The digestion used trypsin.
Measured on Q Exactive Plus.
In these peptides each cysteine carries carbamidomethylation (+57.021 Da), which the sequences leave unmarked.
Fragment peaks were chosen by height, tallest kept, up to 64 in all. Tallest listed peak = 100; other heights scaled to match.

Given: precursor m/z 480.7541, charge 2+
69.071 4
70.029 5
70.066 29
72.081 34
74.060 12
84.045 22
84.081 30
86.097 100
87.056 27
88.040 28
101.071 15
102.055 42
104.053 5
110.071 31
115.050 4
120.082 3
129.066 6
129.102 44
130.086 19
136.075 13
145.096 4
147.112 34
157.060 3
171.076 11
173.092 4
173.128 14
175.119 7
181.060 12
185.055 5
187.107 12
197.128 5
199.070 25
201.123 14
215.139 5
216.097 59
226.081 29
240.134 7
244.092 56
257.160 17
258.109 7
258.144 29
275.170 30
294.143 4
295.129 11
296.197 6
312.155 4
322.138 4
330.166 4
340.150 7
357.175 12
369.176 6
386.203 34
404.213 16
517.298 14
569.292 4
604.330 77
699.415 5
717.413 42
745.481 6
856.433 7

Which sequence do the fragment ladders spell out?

The precursor at m/z 480.7541 with charge 2+ has a neutral mass of 959.494 Da.

y series from the C-terminal end, starting value H2O + H+ (19.018):
y1 147.112: +128.094 = K
y2 275.170: +128.058 = Q
y3 404.213: +129.043 = E
y4 517.298: +113.085 = L/I
y5 604.330: +87.032 = S
y6 717.413: +113.083 = L/I
What is left from the last y ion to MH+: 243.09 = possibly D + Q, or E + N, or G + W (order not shown)

Here is the b series, read from the N-terminus and starting from a proton (1.007):
b2 244.092: +243.085 = possibly D + Q, or E + N, or G + W (order not shown)
b3 357.175: +113.083 = L/I

So far the sequence reads <243.085>LSLEQK, with masses in place of the unread parts. Mass does not tell L from I, so L stands for either.

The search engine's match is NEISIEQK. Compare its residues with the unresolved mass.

243.085 = NE (calculated 243.086)
Calculated mass 959.492 Da; observed 959.494 Da.

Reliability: 0.99
Annotated peaks: 86.10 is Imm-L/I; 604.33 is y5; 216.10 is a2; 244.09 is b2; 129.10 is y1-18; 102.06 is Imm-E; 717.41 is y6; 386.20 is y3-18; 147.11 is y1; 275.17 is y2; 84.08 is Imm-K-17; 258.14 is y2-17; 226.08 is b2-18; 87.06 is a1; 84.05 is Imm-E-18; 130.09 is y1-17; 257.16 is y2-18; 404.21 is y3; 101.07 is Imm-Q; 201.12 is internal IS; 173.13 is internal IS-28; 517.30 is y4; 357.18 is b3; 340.15 is b3-17; 258.11 is internal EQ; 330.17 is internal EIS; 312.16 is internal EIS-18